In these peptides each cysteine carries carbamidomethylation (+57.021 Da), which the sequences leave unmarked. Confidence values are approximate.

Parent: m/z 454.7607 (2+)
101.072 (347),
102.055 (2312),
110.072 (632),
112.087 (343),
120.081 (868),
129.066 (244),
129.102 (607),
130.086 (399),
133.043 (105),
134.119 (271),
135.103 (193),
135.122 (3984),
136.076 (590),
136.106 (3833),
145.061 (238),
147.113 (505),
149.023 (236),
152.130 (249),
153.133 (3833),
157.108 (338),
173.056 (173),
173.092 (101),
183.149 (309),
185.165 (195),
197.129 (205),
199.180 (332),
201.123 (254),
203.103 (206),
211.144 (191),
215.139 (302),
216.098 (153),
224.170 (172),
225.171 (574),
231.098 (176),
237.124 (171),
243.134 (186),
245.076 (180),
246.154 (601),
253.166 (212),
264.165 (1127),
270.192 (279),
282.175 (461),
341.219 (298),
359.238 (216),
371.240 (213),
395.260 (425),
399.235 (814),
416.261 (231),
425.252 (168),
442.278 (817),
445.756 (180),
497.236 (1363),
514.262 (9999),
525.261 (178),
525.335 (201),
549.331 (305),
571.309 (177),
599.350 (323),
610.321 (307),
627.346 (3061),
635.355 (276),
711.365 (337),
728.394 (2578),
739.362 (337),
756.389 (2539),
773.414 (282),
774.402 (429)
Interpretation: K(+6.02)YSELEK(+6.02), probability 60%
Peak identities: [(102.055, "immonium E"), (135.122, "y1-H2O"), (136.076, "immonium Y"), (136.106, "y1-NH3"), (153.133, "y1"), (215.139, "int. EL-CO"), (243.134, "int. EL"), (264.165, "y2-H2O"), (270.192, "a2"), (282.175, "y2"), (395.260, "y3"), (445.756, "p-H2O++"), (497.236, "b4-NH3"), (514.262, "b4"), (599.350, "a5"), (610.321, "b5-NH3"), (627.346, "b5"), (728.394, "a6"), (739.362, "b6-NH3"), (756.389, "b6"), (774.402, "y6")]

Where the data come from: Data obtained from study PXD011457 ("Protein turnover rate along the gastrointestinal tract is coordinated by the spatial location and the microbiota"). Sample organism: Mus musculus. The sample: treatment: germ-free. Proteins were proteolysed with trypsin. Fragmentation mode: HCD.